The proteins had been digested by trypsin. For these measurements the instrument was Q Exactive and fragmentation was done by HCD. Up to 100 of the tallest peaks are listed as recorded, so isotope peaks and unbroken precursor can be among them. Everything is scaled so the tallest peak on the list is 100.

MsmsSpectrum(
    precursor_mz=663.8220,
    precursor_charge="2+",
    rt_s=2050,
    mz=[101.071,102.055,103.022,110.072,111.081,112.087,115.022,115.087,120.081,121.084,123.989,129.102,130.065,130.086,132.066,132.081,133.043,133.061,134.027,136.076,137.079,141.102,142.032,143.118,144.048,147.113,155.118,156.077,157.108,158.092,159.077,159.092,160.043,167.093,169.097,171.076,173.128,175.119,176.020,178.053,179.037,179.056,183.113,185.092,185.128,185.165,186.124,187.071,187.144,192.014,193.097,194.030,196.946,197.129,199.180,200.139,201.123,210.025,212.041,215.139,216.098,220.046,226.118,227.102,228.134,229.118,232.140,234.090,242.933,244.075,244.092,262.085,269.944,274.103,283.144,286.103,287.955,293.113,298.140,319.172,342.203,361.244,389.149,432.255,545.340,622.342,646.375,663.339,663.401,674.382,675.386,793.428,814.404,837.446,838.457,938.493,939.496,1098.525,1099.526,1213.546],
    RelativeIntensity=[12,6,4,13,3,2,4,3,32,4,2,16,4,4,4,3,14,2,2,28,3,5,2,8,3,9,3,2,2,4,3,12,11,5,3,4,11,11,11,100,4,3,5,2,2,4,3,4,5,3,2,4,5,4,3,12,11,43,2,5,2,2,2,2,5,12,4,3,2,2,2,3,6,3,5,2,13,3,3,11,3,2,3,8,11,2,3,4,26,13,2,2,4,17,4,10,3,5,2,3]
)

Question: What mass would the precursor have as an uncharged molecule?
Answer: 1325.629 Da, which is the difference m/z − 1.00728 multiplied by 2.

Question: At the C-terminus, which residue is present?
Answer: R, arginine.

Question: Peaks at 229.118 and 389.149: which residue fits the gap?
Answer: The peaks are 160.031 apart, matching cysteine (C) with carbamidomethylation with residue mass 160.031.

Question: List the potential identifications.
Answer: LDC(+57.02)TYELISGR (99%)

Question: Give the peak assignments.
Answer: 175.12 = y1; 232.14 = y2; 319.17 = y3; 432.26 = y4; 545.34 = y5; 674.38 = y6; 837.45 = y7; 938.49 = y8; 1098.53 = y9; 1213.55 = y10; 229.12 = b2; 389.15 = b3; 157.11 = y1-H2O; 158.09 = y1-NH3; 201.12 = a2; 102.06 = Imm-E; 112.09 = Imm-R-NH3; 133.04 = Imm-C(cam); 136.08 = Imm-Y; 137.08 = Imm-Y isotope; 675.39 = y6 isotope; 939.50 = y8 isotope; 1099.53 = y9 isotope

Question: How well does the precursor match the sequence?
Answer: The mass error is +0.7 ppm, as the calculated m/z is 663.8216.

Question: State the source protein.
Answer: CUB domain-containing protein (A0A1I8IZE1), residues 139 to 149; number of other genes with the same peptide: 2.